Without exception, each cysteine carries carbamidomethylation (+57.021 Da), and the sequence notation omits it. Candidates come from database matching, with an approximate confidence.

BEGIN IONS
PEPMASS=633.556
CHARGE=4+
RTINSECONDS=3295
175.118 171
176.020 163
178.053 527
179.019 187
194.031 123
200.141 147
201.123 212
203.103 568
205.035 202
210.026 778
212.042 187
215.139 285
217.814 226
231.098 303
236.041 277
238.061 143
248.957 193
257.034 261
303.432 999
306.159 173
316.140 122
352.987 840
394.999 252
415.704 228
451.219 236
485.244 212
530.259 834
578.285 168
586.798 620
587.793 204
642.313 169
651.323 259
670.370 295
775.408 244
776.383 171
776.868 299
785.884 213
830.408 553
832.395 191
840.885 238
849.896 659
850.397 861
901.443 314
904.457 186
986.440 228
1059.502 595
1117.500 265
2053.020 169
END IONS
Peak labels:
175.118 → y1+
485.244 → y3+
670.370 → y5+
830.408 → y6+
415.704 → y6++
901.443 → y7+
451.219 → y7++
1059.502 → y9+
530.259 → y9++
586.798 → y10++
651.323 → y11++
231.098 → b2+
1117.500 → b10+
578.285 → y10-NH3++
642.313 → y11-H2O++
986.440 → b9-NH3+
203.103 → a2+
Suggested sequence: TEVQHYSGTNIELGTACGKYFR
Estimated probability: 0.90
Competing matches: none
Mods: only the fixed ones | Chemical formula: C110H167N31O36S | Share of listed intensity explained: 38% | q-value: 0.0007 | From protein: Large ribosomal subunit protein eL30 (Dvir\GJ18560, B4MGB7) | Species: Drosophila virilis | Precursor neutral mass: 2530.195 Da

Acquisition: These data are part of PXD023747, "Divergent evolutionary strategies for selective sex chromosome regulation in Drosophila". Taxon: Drosophila virilis. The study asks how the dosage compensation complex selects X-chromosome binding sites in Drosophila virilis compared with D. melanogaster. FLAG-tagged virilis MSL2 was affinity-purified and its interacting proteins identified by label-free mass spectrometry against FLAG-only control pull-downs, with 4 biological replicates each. FLAG pull-down; on-bead trypsin digestion, reduction, alkylation, desalting; Ultimate 3000 nanoLC, 15 cm ReproSil C18-AQ column, 50-min acetonitrile gradient; Q Exactive HF, data-dependent top-10 acquisition, label-free. Conditions of this sample: treatment: FLAG pull-down of MSL2vir-FLAG; extract: anti-FLAG affinity purification, on-bead tryptic digest. Enzyme used for proteolysis: trypsin. Spectra were recorded on Q Exactive HF using HCD fragmentation.